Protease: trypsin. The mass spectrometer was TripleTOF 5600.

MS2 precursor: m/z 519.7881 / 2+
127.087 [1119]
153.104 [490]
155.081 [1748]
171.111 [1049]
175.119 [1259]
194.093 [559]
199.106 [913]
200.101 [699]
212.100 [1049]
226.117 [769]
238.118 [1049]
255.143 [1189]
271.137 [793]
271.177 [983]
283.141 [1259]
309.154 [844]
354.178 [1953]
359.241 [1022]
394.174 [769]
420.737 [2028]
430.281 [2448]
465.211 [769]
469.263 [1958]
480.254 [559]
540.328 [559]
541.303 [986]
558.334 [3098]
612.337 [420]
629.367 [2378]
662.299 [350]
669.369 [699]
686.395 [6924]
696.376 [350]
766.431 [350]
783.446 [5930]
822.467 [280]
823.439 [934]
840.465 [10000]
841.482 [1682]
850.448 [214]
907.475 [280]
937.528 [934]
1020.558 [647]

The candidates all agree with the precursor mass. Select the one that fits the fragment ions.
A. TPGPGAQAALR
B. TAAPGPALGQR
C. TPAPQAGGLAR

A: TPGPGAQAALR.

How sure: 99%
Assigned peaks:
  175.119 y1+
  359.241 y3+
  430.281 y4+
  558.334 y5+
  629.367 y6+
  686.395 y7+
  783.446 y8+
  840.465 y9+
  420.737 y9++
  937.528 y10+
  469.263 y10++
  199.106 b2+
  271.177 y2-NH3+
  541.303 y5-NH3+
  612.337 y6-NH3+
  669.369 y7-NH3+
  766.431 y8-NH3+
  823.439 y9-NH3+
  238.118 b3-H2O+
  171.111 a2+
  127.087 internal PG-CO
  155.081 internal PG
  200.101 internal AQ
  226.117 internal PGA
  283.141 internal GPGA
  309.154 internal PGPG
  354.178 internal PGAQ